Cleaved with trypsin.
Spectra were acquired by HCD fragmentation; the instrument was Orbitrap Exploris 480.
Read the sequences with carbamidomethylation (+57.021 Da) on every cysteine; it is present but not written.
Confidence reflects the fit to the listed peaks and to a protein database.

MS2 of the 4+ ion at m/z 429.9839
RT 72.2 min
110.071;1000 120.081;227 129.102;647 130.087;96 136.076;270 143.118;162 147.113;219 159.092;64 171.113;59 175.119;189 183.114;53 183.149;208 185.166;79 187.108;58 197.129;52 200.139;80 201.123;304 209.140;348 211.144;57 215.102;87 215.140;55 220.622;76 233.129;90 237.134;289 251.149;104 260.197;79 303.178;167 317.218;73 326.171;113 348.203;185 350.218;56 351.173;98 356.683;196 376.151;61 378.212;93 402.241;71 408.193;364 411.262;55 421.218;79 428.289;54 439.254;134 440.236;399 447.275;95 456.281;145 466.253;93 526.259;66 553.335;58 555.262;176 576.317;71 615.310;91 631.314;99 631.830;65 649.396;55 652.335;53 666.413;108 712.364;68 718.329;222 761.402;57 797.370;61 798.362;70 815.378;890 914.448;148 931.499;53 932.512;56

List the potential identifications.
KVDIPLHVPYDHQR 99%

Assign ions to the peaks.
175.119 [y1+] | 303.178 [y2+] | 440.236 [y3+] | 220.622 [y3++] | 555.262 [y4+] | 718.329 [y5+] | 815.378 [y6+] | 408.193 [y6++] | 914.448 [y7+] | 526.259 [y8++] | 351.173 [y8+++] | 421.218 [y10+++] | 456.281 [b4+] | 553.335 [b5+] | 666.413 [b6+] | 402.241 [b7++] | 797.370 [y6-H2O+] | 211.144 [b2-NH3+] | 326.171 [b3-NH3+] | 439.254 [b4-NH3+] | 649.396 [b6-NH3+] | 428.289 [a4+] | 187.108 [int. VD-CO] | 197.129 [int. VP] | 209.140 [int. HV-CO] | 215.102 [int. VD] | 237.134 [int. HV] | 251.149 [int. LH] | 348.203 [int. PLH] | 350.218 [int. LHV] | 376.151 [int. PYD] | 110.071 [imm H] | 136.076 [imm Y]

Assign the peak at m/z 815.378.
Ion y6+ is the peak at m/z 815.378: the last 6 residues (PYDHQR), charge 1+.

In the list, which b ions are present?
b4, b5, b6 and b7.

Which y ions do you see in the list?
y1, y2, y3, y4, y5, y6, y7, y8 and y10.